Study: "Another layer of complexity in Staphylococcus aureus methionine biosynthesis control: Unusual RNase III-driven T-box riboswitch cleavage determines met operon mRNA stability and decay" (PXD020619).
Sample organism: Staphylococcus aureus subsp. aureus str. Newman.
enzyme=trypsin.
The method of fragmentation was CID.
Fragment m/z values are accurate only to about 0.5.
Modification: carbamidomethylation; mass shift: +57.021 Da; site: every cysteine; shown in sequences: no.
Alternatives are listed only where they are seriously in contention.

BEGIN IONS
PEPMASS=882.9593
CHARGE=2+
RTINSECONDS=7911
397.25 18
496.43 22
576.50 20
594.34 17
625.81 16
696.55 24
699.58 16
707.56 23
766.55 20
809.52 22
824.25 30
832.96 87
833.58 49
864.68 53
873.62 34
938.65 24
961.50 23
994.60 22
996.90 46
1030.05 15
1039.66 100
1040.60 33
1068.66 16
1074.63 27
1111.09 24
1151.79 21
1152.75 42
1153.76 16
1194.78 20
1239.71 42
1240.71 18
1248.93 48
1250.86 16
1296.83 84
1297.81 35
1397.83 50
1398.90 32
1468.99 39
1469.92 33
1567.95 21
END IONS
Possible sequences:
1. YGFTK(+8)ENILNQVMSL	0.25
Observed mass: 1763.904 Da
Peak annotations: 699.58 [y12^2+ or b12-18^2+], 873.62 [prec-18^2+], 961.50 [b8], 1074.63 [b9], 1296.83 [y11], 1297.81 [y11 M+1], 1397.83 [y12], 1398.90 [y12 M+1]